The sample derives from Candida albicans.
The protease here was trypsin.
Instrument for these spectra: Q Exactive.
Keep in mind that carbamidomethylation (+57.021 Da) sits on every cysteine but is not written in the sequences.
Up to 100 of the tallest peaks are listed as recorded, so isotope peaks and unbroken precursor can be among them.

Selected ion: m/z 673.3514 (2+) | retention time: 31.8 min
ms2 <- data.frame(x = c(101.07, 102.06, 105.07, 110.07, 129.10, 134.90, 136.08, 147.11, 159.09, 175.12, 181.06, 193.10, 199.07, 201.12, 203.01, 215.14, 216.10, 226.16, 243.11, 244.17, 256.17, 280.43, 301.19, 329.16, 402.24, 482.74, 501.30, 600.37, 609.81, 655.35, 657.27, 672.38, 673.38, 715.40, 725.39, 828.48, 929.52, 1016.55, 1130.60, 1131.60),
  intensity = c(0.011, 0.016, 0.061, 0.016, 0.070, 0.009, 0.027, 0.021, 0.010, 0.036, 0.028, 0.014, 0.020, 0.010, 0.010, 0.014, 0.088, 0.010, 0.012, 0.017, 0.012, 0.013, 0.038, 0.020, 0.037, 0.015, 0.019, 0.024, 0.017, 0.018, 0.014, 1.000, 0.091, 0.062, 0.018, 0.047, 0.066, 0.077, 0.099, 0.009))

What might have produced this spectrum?
SQNSTLDVVTGPK (99%)

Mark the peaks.
101.07: immonium Q, 129.10: y1-H2O, 147.11: y1, 199.07: b2-NH3, 201.12: int VT, 215.14: int TL, 216.10: b2, 226.16: y2-H2O, 243.11: int QN, 244.17: y2, 301.19: y3, 402.24: y4, 501.30: y5, 600.37: y6, 715.40: y7, 828.48: y8, 929.52: y9, 1016.55: y10, 1130.60: y11, 1131.60: y11 iso1

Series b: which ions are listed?
b2.

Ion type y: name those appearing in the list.
y1, y2, y3, y4, y5, y6, y7, y8, y9, y10 and y11.

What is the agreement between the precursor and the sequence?
Theory gives m/z 673.3515; the error is then -0.2 ppm.